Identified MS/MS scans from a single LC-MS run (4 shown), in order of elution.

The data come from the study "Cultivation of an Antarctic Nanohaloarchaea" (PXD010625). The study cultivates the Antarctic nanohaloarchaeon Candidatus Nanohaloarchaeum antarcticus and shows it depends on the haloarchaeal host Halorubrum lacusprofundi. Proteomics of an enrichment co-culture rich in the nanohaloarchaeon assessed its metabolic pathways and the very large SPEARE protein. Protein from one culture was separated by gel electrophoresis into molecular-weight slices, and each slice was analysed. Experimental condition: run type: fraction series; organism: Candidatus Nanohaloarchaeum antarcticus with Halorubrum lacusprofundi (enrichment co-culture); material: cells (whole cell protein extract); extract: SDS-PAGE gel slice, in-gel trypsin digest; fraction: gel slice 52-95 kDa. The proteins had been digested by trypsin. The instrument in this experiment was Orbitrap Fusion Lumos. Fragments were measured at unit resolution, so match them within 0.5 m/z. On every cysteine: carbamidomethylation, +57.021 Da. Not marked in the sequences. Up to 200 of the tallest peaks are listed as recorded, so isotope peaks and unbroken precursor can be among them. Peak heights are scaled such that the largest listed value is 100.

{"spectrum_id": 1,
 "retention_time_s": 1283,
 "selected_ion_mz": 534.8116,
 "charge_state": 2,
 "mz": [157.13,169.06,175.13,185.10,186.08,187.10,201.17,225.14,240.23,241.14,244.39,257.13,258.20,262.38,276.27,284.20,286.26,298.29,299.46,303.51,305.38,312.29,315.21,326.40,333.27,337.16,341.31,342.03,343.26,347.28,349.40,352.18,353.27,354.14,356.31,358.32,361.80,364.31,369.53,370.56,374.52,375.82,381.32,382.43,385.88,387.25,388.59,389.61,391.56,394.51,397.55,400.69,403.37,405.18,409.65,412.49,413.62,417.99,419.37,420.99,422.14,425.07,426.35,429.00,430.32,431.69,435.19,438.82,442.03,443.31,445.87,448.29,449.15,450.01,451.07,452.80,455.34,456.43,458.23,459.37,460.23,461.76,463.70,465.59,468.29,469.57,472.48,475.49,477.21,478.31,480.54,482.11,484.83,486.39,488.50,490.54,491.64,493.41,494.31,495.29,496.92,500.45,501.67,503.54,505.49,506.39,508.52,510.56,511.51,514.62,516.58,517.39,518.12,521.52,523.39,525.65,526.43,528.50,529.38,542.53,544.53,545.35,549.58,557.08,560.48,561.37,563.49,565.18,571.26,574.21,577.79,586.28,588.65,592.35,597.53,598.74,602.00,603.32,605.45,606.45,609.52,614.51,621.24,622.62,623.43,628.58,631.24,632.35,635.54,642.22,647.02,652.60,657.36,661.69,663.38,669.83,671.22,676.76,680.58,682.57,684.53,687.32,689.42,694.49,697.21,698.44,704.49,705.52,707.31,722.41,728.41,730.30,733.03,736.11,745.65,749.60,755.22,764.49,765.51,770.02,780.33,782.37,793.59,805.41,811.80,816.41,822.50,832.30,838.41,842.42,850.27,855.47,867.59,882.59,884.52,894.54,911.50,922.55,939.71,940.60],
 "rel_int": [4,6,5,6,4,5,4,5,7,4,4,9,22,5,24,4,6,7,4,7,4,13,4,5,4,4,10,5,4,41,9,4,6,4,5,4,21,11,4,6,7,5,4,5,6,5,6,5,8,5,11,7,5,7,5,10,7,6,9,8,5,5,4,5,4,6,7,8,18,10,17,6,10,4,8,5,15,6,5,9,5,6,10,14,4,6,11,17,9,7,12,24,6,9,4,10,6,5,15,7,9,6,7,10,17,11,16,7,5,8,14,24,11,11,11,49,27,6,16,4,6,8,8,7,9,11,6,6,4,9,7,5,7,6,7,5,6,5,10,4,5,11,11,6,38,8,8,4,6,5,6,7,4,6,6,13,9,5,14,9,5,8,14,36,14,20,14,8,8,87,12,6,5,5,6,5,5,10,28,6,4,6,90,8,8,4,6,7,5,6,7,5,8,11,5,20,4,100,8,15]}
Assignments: y2-H2O = 258.20, y2 = 276.27, b3 = 341.31, y3 = 347.28, b4 = 455.34, b4+i = 456.43, y5 = 517.39, precursor-H2O²⁺ = 525.65, b6-H2O = 605.45, y6 = 614.51, b6 = 623.43, b7-H2O = 704.49, b7 = 722.41, y7 = 728.41, b8 = 793.59, y8 = 884.52, b9 = 922.55
Top hit: AIRNPAVAEK
ID confidence: 0.99
Modified residues: none
Theoretical neutral mass: 1067.6087 Da
Cleavages seen: 8 of 9
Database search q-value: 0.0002
Observed mass: 1067.609 Da
Residues the ladder does not order: A1-I2

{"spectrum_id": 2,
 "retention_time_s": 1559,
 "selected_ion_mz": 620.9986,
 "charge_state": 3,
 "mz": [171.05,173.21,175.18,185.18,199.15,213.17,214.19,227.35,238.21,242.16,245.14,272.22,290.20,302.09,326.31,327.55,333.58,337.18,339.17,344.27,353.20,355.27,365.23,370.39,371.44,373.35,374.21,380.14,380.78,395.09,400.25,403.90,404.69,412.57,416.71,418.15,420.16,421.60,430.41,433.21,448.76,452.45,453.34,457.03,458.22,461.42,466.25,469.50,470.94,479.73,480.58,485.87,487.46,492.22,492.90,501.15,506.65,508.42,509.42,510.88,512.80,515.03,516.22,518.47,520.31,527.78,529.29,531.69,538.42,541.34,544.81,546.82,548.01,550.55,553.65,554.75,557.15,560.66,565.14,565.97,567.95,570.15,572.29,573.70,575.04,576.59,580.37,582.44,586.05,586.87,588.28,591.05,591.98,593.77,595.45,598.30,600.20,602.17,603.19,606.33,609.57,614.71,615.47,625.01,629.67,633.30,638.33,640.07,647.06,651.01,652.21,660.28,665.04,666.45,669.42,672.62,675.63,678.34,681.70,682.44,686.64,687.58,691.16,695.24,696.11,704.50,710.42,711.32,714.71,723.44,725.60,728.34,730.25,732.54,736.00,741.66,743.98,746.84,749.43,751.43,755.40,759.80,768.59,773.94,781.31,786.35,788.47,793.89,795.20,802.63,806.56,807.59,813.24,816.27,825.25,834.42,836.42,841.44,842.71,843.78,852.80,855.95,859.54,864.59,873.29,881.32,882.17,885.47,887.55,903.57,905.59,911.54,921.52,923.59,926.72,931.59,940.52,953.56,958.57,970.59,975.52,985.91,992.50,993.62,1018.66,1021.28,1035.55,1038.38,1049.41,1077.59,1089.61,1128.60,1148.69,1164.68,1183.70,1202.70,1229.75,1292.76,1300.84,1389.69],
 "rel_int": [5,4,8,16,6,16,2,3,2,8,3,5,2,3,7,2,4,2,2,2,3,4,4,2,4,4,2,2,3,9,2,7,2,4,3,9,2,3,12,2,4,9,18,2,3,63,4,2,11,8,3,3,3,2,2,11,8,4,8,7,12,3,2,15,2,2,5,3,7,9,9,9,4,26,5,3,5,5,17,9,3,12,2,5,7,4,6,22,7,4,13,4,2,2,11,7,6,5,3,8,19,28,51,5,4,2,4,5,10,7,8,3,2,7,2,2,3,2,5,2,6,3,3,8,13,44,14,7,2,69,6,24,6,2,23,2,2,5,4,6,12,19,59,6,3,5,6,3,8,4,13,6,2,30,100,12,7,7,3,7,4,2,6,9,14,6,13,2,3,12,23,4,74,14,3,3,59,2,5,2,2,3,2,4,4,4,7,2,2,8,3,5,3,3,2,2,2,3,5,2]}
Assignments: y1 = 175.18, a2 = 185.18, b2 = 213.17, y2 = 290.20, b3 = 326.31, y3-H2O = 400.25, y3 = 418.15, y8-H2O²⁺ = 452.45, y8²⁺ = 461.42, b9²⁺ = 470.94, y9-H2O²⁺ = 509.42, y14³⁺ = 512.80, y9²⁺ = 518.47, a5 = 541.34, y15³⁺ = 550.55, b11²⁺ = 570.15, y11²⁺ = 582.44, y16³⁺ = 588.28, y12²⁺ = 647.06, y5 = 666.45, y13²⁺ = 704.50, y6 = 723.44, b7 = 755.40, y14²⁺ = 768.59, y15²⁺ = 825.25, y8 = 921.52, b9 = 940.52, y9 = 1035.55
Top hit: VLLKDEGANPTGTFKDR
ID confidence: 0.99
Modified residues: none
Theoretical neutral mass: 1859.9741 Da
Cleavages seen: 14 of 16
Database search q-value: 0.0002
Observed mass: 1859.974 Da
Residues the ladder does not order: P10-T11, T13-F14

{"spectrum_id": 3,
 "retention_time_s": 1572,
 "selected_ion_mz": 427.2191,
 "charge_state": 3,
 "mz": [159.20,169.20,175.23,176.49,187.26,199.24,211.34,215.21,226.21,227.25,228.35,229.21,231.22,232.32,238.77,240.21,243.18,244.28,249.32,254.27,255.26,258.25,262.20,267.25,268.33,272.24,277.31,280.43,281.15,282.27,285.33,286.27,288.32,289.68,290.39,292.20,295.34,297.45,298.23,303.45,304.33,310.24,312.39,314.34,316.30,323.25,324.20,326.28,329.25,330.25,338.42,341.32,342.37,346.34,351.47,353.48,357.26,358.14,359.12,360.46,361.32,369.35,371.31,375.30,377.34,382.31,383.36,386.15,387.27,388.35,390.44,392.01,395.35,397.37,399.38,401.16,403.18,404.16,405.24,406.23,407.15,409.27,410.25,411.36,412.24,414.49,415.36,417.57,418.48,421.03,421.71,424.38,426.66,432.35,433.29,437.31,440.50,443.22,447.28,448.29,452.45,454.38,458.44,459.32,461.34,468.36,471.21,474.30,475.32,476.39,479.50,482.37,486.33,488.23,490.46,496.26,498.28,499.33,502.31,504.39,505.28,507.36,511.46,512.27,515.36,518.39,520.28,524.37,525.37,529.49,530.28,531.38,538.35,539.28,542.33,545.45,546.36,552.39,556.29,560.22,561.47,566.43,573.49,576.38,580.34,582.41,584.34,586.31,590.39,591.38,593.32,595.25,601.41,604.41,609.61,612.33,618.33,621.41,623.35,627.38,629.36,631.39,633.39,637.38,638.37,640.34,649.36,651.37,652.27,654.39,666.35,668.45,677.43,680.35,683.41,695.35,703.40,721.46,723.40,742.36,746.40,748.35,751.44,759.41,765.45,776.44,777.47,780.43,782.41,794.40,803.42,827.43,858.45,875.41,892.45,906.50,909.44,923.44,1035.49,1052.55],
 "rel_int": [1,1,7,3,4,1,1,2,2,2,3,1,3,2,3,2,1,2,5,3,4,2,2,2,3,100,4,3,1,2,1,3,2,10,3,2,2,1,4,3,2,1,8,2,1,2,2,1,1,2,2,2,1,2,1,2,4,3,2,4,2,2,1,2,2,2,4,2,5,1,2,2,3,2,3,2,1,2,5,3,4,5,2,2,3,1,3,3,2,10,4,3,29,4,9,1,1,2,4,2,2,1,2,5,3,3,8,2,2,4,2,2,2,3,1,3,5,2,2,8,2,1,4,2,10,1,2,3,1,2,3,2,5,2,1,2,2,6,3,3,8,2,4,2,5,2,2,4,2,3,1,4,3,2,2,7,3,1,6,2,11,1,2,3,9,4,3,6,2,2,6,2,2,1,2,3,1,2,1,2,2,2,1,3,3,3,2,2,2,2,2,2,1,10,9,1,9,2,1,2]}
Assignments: y1 = 175.23, y2 = 272.24, b3 = 357.26, y3 = 387.27, y3+i = 388.35, b4 = 504.39, b4+i = 505.28, y4 = 515.36, y5 = 629.36, b5 = 651.37, b5+i = 652.27, b6 = 765.45, y6 = 776.44, y6+i = 777.47, y7 = 923.44
Top hit: VKEFFNQDPR
ID confidence: 0.99
Modified residues: none
Theoretical neutral mass: 1278.6357 Da
Cleavages seen: 7 of 9
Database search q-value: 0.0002
Observed mass: 1278.635 Da
Residues the ladder does not order: V1-E3

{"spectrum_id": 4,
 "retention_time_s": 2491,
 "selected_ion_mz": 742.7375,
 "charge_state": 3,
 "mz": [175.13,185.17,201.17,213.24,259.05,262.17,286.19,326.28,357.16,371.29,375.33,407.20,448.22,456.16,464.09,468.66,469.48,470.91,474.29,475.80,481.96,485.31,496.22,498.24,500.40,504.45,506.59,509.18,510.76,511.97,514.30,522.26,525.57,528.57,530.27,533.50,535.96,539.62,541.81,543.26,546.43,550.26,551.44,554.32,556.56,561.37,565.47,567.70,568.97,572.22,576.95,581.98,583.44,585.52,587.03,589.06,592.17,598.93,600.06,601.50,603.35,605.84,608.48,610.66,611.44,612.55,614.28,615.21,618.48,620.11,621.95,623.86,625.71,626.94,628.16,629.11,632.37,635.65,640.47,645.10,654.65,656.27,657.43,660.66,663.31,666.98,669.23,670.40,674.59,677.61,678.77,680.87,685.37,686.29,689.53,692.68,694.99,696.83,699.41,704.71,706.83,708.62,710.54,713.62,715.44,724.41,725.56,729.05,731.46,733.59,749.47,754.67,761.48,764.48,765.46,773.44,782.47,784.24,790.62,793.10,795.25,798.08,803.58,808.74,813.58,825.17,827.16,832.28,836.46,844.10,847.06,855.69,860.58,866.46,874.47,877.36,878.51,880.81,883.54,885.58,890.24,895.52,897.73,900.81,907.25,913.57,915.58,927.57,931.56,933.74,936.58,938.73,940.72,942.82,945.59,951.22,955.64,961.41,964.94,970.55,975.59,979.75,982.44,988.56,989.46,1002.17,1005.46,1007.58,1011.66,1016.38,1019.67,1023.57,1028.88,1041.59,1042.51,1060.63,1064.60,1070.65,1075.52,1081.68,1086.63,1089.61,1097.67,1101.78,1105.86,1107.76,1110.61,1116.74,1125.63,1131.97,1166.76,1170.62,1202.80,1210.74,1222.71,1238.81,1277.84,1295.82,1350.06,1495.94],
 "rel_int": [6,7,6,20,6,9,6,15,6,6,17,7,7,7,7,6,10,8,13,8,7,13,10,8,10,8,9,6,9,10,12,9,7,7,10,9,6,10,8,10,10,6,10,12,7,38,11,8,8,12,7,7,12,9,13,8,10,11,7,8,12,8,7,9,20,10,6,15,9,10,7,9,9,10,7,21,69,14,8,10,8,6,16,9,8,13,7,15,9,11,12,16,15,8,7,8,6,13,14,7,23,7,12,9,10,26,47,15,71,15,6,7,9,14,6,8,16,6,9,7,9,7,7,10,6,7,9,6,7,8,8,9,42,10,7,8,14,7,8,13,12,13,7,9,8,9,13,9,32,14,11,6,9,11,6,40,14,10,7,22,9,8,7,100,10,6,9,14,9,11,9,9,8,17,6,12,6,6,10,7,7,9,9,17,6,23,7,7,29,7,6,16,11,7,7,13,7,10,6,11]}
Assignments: y1 = 175.13, a2 = 185.17, b2 = 213.24, y2 = 262.17, b3 = 326.28, y3 = 375.33, y4 = 474.29, y11²⁺ = 551.44, y5 = 561.37, a6 = 583.44, b6 = 611.44, b6+i = 612.55, b13²⁺ = 620.11, y6 = 632.37, b8 = 725.56, y7 = 731.46, y17²⁺ = 808.74, y8 = 860.58, y9-H2O = 913.57, y9 = 931.56, y20²⁺ = 951.22, y10-H2O = 970.55, y10 = 988.56, y10+i = 989.46, y21²⁺ = 1007.58, y11 = 1101.78, b12 = 1125.63, y12 = 1202.80, b13 = 1238.81, b14 = 1295.82
Top hit: VLLPTSGGPDSTLGAEVASVLSR
ID confidence: 0.99
Modified residues: none
Theoretical neutral mass: 2225.1903 Da
Cleavages seen: 16 of 22
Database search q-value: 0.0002
Observed mass: 2225.191 Da
Residues the ladder does not order: V1-L2, P4-S6, P9-S11